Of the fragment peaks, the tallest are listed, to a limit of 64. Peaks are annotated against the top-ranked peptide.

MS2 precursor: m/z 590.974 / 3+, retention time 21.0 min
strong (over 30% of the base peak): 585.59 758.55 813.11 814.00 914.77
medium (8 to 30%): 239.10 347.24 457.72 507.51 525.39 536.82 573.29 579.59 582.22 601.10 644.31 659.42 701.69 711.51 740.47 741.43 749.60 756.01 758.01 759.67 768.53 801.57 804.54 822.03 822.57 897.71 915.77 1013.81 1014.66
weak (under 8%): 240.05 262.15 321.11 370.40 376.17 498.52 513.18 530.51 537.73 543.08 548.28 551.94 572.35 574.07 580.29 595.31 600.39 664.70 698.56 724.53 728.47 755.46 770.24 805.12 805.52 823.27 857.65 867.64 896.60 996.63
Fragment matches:
| m/z | ion |
|---|---|
| 728.47 | y6 |
| 1013.81 | y9 |
| 507.51 | y9^2 |
| 644.31 | y12^2 |
| 758.01 | y14^2 |
| 822.03 | y15^2 |
| 659.42 | b6 |
| 698.56 | b13^2 |
| 813.11 | b15^2 |
| 711.51 | y6-NH3 |
| 740.47 | b7-H2O |
| 914.77 | y8 or b9 |
| 1014.66 | y9 13C |
ID: KQNNSSVVGERPVNDK (confidence 0.99)
Modifications: none | Molecular formula: C72H123N25O27 | Calculated monoisotopic mass: 1769.9020 Da | Share of listed intensity explained: 27% | Cleavages seen: 8 of 15 | Order taken from the database: V8-E10, R11-V13, N14-D15

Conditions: Species: Arabidopsis thaliana. Experimental condition: genotype: DCS4 overexpression (Flag tag); treatment: immunoprecipitation bait DCS4 (Flag tag). The sample was digested using trypsin. The fragmentation method was HCD, and the measurements were made on Orbitrap Fusion. MS2 resolution: low (0.5 m/z tolerance).